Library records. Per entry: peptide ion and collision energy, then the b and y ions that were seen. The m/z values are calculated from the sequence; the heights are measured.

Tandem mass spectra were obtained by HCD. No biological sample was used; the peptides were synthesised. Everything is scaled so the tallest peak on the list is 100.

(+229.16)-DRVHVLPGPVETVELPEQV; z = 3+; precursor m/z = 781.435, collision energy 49
118.09   9 <y1>
246.14   10 <y2>
251.15   5 <b2^2>
345.20   11 <b1>
369.22   31 <b4^2>
418.75   30 <b5^2>
472.24   5 <y4>
475.29   69 <b6^2>
501.30   15 <b2>
523.82   14 <b7^2>
552.33   100 <b8^2>
600.37   6 <b3>
600.86   22 <b9^2>
650.39   24 <b10^2>
714.91   22 <b11^2>
737.43   17 <b4>
765.44   4 <b12^2>
836.49   22 <b5>
949.58   42 <b6>
1103.65   9 <b8>

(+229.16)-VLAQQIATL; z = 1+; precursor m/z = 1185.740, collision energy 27
329.24   18 <b1>
442.32   27 <b2>
513.36   32 <b3>
545.33   1 <y5>
641.42   42 <b4>
673.39   2 <y6>
769.48   80 <b5>
857.51   3 <y8>
882.56   100 <b6>
953.60   74 <b7>
1054.65   49 <b8>

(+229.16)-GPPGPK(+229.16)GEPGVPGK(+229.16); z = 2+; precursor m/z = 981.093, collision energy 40
287.19   35 <b1>
376.28   19 <y1>
384.24   14 <b2>
433.30   6 <y2>
481.30   1 <b3>
525.33   1 <b7^2>
530.35   100 <y3>
538.32   13 <b4>
589.85   8 <b8^2>
629.42   4 <y4>
635.37   1 <b5>
638.38   2 <b9^2>
666.89   13 <b10^2>
686.44   2 <y5>
712.44   4 <y10^2>
716.42   5 <b11^2>
740.95   5 <y11^2>
783.49   34 <y6>
789.47   11 <y12^2>
838.00   16 <y13^2>
912.54   1 <y7>
969.56   5 <y8>
992.63   8 <b6>
1049.65   8 <b7>
1178.69   25 <b8>
1275.75   4 <b9>
1332.77   11 <b10>
1423.87   3 <y10>
1431.84   9 <b11>
1480.89   3 <y11>
1577.94   4 <y12>
1674.99   2 <y13>

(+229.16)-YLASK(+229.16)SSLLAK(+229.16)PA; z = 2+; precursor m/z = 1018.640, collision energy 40
187.11   18 <y2>
393.23   100 <b1>
506.32   79 <b2>
544.37   36 <y3>
577.35   55 <b3>
598.36   17 <b7^2>
615.40   26 <y4>
654.90   22 <b8^2>
664.39   19 <b4>
728.49   12 <y5>
925.59   25 <b11^2>
1021.64   30 <b5>
1108.68   16 <b6>
1195.71   37 <b7>
1308.79   41 <b8>
1421.88   31 <b9>
1492.91   17 <b10>

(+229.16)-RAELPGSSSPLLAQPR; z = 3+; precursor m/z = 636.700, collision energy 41
175.12   27 <y1>
193.64   6 <b1^2>
229.16   3 <b2^2>
272.17   32 <y2>
293.68   84 <b3^2>
350.22   13 <b4^2>
386.27   11 <b1>
397.75   6 <y7^2>
398.75   20 <b5^2>
400.23   11 <y3>
427.26   29 <b6^2>
470.77   25 <b7^2>
471.27   72 <y4>
514.29   25 <b8^2>
557.81   34 <b9^2>
584.35   84 <y5>
586.35   51 <b3>
605.33   2 <y12^2>
606.33   9 <b10^2>
662.87   22 <b11^2>
697.44   55 <y6>
699.44   20 <b4>
719.42   2 <b12^2>
794.49   100 <y7>
796.49   6 <b5>
853.51   12 <b6>
881.52   23 <y8>
940.54   6 <b7>
968.55   15 <y9>
1027.57   6 <b8>
1055.58   9 <y10>
1112.61   17 <y11>
1114.61   15 <b9>
1209.66   15 <y12>
1211.66   3 <b10>
1322.74   3 <y13>
1324.74   3 <b11>

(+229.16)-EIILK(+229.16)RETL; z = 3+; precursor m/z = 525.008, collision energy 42
132.10   12 <y1>
233.15   13 <y2>
359.21   64 <b1>
472.30   100 <b2>
494.82   7 <y6^2>
518.29   8 <y4>
528.37   53 <b5^2>
551.36   20 <y7^2>
585.38   67 <b3>
607.91   20 <y8^2>
698.46   14 <b4>
875.55   5 <y5>
988.64   5 <y6>
1101.72   5 <y7>

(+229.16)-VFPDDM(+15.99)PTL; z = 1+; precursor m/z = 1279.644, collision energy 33
233.15   1 <y2>
329.24   52 <b1>
330.20   11 <y3>
476.31   67 <b2>
573.36   1 <b3>
688.39   30 <b4>
803.41   100 <b5>
804.34   7 <y7>
950.45   8 <b6>
951.41   4 <y8>

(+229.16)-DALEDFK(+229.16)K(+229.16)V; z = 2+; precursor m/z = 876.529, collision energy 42
345.20   100 <b1>
416.23   70 <b2>
475.34   36 <y2>
490.34   26 <y4^2>
529.32   38 <b3>
547.85   9 <y5^2>
612.37   5 <y6^2>
639.36   6 <b7^2>
658.36   26 <b4>
704.43   13 <y8^2>
773.39   95 <b5>
817.99   9 <b8^2>
832.60   15 <y3>
920.46   12 <b6>
979.67   36 <y4>
1094.70   14 <y5>
1223.74   8 <y6>
1277.71   12 <b7>
1336.82   4 <y7>
1407.86   11 <y8>

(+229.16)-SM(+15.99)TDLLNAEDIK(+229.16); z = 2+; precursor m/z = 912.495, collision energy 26
317.20   7 <b1>
376.28   40 <y1>
489.36   100 <y2>
604.39   20 <y3>
680.31   33 <b4>
733.43   7 <y4>
793.40   13 <b5>
804.47   13 <y5>
906.48   13 <b6>
918.51   20 <y6>
1020.52   7 <b7>
1031.59   13 <y7>
1144.68   27 <y8>
1220.60   7 <b9>
1259.70   7 <y9>
1335.63   33 <b10>
1448.71   7 <b11>

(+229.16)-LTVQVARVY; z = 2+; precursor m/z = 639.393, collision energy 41
182.08   6 <y1>
281.15   5 <y2>
343.25   28 <b1>
437.25   7 <y3>
444.30   41 <b2>
499.32   26 <b7^2>
543.37   56 <b3>
548.86   3 <b8^2>
607.36   8 <y5>
671.43   100 <b4>
735.41   13 <y6>
770.50   32 <b5>
834.48   14 <y7>
841.53   20 <b6>
935.53   35 <y8>